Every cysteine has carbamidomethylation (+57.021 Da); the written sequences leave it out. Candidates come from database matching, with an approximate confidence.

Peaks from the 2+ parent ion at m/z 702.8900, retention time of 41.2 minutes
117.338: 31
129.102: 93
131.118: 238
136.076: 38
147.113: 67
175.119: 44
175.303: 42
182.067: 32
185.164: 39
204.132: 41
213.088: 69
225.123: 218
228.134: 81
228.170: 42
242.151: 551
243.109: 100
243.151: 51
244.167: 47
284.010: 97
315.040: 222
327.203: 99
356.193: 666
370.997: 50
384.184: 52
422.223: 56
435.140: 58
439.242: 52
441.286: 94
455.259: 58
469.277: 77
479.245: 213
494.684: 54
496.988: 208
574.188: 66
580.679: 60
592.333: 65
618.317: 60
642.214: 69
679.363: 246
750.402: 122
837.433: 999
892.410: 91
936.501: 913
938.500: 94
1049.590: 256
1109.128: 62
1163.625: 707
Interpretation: IQNLVSASLGSTSK, 99%
Formula: C59H105N17O22
Calculated mass: 1403.7620 Da
Error: +2.4 ppm
Intensity explained: 74%
Bonds covered: 10 of 13
Protein match: Baculoviral IAP repeat-containing protein 2 (BIRC2, Q13490)
Residues: 113-126
Organism: Homo sapiens
Precursor neutral mass: 1403.765 Da
What each peak is:
y9	837.43
y10	936.50
y12	1163.63
b3	356.19
b2	242.15
y11	1049.59
y7	679.36
b2-NH3	225.12
y5	479.25
y8	750.40
int QN	243.11
int NLV	327.20
a4	441.29
y1-H2O	129.10
int NL	228.13
b4	469.28
y1	147.11
y6	592.33
int QNLV	455.26
y4	422.22

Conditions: Species of origin: Homo sapiens. MS2 fragmentation method: HCD.